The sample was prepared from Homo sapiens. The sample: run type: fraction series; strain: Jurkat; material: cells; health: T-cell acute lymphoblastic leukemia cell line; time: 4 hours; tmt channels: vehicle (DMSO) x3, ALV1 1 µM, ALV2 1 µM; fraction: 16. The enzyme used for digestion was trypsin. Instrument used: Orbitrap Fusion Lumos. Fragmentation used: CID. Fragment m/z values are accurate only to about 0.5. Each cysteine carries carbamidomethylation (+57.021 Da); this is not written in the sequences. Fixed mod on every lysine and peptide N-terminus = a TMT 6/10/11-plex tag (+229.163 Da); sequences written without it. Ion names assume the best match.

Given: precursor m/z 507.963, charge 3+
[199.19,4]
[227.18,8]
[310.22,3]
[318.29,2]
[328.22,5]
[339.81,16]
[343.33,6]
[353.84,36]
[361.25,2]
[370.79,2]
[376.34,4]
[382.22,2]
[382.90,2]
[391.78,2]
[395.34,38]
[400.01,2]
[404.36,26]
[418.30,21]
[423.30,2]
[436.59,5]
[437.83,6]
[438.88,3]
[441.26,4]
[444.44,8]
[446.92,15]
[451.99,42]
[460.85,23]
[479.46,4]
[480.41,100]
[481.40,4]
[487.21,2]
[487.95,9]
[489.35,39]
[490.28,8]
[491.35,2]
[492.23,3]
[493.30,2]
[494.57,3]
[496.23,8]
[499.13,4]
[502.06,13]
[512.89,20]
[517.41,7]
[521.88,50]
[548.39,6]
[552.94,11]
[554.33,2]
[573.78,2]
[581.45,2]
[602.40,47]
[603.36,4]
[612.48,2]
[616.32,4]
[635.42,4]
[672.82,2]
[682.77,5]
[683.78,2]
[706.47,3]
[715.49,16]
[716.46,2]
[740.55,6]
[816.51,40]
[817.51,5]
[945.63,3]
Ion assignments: 343.33 (b1); 353.84 (b4++); 361.25 (y2); 395.34 (b5-H2O++); 404.36 (b5++); 418.30 (y3); 451.99 (b6-H2O++); 460.85 (b6++); 480.41 (b2); 481.40 (b2 M+1); 489.35 (y4); 490.28 (y4 M+1); 502.06 (precursor-H2O+++); 512.89 (y9-H2O++); 517.41 (b7++); 521.88 (y9++); 552.94 (b8++); 602.40 (y5); 603.36 (y5 M+1); 706.47 (b4); 715.49 (y6); 716.46 (y6 M+1); 816.51 (y7); 817.51 (y7 M+1); 945.63 (y8)
Suggested sequence: IHPQ[Deamidated]TIIAGWR
P(correct): 0.98
Alternatives: none
Modifications: deamidation on Q4; Chemical formula: C68[13C]4H113N18[15N]O17; Calculated mass: 1520.8666 Da; Share of listed intensity explained: 77%; Backbone bonds with an ion: 9 of 10; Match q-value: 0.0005; Protein match: T-complex protein 1 subunit beta (CCT2, P78371); Residues: 121-131; Organism: Homo sapiens; Neutral mass: 1520.867 Da